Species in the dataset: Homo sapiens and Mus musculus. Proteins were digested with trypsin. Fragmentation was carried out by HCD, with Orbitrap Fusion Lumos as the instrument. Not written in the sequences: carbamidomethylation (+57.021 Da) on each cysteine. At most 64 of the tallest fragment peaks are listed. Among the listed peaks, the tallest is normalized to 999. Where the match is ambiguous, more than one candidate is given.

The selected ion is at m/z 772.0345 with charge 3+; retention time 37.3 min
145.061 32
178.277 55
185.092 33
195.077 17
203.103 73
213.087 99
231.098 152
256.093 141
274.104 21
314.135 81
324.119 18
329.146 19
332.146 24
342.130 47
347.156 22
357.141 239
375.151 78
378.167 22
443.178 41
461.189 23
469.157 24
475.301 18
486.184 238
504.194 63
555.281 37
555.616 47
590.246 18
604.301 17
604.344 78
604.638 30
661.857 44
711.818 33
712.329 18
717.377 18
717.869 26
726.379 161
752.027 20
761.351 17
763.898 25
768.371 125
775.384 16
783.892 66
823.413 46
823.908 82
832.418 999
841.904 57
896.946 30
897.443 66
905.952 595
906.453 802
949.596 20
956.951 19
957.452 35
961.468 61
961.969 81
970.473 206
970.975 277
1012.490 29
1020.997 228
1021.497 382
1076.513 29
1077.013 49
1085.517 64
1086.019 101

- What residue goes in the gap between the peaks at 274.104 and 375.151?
  Observed 101.047, residue mass 101.048, matched to threonine (T).

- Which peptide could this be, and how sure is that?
    [Carbamyl]-TETEFPDEDEETRLYRLK: high

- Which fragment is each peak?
  832.418 -> y13++, 906.453 -> y14++ M+1, 905.952 -> y14++, 1021.497 -> y16++ M+1, 970.975 -> y15++ M+1, 357.141 -> b3-H2O+, 486.184 -> b4-H2O+, 1020.997 -> y16++, 970.473 -> y15++, 726.379 -> y11++, 231.098 -> int ET, 256.093 -> b2-H2O+, 1086.019 -> y17++ M+1, 213.087 -> int PD, 823.908 -> y13-NH3++, 961.969 -> y15-NH3++, 604.344 -> y9++, 375.151 -> b3+, 203.103 -> int ET-CO, 897.443 -> y14-NH3++, 783.892 -> y12++, 1085.517 -> y17++, 504.194 -> b4+, 961.468 -> y15-H2O++, 1077.013 -> y17-NH3++, 342.130 -> int PDE, 823.413 -> y13-H2O++, 661.857 -> y10++, 185.092 -> int PD-CO, 145.061 -> b1+, 896.946 -> y14-H2O++, 1076.513 -> y17-H2O++, 1012.490 -> y16-NH3++, 717.869 -> y11-NH3++, 378.167 -> int TEF, 347.156 -> a3+, 274.104 -> b2+, 949.596 -> y7+, 475.301 -> y7++, 324.119 -> int PDE-H2O, 717.377 -> y11-H2O++, 775.384 -> y12-NH3++

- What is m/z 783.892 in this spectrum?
  m/z 783.892 is due to y12++, that is, the last 12 residues (DEDEETRLYRLK), charge 2+.

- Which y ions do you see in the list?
  y7, y9, y10, y11, y12, y13, y14, y15, y16 and y17.

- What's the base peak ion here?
  m/z: 832.418 | Ion: y13++ | Description: the last 13 residues (PDEDEETRLYRLK), charge 2+

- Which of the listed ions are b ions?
  b1, b2, b3 and b4.